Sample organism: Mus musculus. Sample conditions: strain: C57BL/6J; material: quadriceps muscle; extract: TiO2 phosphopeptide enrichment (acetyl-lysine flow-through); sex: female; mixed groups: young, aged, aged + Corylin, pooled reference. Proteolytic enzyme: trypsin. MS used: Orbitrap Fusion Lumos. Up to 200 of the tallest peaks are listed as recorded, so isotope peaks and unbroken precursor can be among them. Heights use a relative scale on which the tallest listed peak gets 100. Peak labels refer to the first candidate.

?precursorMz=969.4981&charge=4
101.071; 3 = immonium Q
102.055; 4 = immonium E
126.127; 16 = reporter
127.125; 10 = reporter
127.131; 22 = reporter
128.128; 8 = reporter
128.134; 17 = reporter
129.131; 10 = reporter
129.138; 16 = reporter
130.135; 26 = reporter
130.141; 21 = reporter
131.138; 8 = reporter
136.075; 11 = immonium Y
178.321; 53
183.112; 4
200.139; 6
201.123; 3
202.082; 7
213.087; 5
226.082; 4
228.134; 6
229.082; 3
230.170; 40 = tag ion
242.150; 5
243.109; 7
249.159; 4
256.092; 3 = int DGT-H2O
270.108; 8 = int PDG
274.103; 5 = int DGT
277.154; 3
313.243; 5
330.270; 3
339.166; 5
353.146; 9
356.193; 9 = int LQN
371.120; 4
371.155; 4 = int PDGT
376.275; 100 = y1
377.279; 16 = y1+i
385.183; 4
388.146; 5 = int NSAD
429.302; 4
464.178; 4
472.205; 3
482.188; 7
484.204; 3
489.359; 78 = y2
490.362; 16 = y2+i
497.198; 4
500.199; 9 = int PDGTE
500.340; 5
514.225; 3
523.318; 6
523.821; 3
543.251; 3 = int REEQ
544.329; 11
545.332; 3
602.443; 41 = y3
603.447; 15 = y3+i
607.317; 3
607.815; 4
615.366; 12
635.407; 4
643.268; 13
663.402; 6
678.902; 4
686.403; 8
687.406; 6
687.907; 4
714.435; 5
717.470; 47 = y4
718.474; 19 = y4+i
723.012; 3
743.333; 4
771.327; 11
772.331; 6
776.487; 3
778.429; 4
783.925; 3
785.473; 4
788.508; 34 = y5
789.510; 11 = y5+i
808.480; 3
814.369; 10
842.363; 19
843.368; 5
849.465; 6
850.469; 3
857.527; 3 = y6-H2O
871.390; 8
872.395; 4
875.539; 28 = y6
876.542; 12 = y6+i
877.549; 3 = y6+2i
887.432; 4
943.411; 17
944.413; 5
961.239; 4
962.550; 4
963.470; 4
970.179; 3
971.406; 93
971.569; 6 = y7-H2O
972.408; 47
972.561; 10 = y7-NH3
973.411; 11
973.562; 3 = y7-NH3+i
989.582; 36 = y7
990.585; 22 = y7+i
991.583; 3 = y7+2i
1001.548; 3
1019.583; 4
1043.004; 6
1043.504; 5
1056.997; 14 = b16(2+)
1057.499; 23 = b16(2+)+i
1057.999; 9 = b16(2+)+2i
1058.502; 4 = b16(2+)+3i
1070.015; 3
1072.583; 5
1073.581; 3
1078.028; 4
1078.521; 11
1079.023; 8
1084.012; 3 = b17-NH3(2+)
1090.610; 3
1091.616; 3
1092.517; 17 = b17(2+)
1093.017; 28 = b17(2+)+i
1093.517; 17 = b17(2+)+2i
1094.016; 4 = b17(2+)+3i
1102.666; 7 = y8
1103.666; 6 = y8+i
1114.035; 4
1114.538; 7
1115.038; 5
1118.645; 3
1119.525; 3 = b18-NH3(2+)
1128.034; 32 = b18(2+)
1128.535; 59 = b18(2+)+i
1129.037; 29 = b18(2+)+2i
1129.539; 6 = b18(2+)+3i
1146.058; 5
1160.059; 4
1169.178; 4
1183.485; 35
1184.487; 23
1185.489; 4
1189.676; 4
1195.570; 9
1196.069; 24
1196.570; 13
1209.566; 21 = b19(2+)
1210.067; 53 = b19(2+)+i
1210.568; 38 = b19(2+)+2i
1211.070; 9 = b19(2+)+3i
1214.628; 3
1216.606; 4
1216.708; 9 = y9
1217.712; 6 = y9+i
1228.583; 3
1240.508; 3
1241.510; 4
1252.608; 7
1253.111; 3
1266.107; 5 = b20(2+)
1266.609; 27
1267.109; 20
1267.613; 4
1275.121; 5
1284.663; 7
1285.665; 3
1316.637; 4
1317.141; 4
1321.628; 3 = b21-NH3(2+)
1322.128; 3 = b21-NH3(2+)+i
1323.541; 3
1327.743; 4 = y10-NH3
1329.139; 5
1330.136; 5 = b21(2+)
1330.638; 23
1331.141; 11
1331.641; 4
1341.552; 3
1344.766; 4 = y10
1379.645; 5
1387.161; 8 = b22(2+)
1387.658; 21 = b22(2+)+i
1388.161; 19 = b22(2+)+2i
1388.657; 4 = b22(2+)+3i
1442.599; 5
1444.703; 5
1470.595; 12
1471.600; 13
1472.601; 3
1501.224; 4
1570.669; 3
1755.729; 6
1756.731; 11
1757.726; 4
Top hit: (+229.16)-QREEQAEPDGTEVADK(+100.02)AAYLQNLNSADLLK(+229.16)
Confidence: about even, 40%
Alternative assignments: none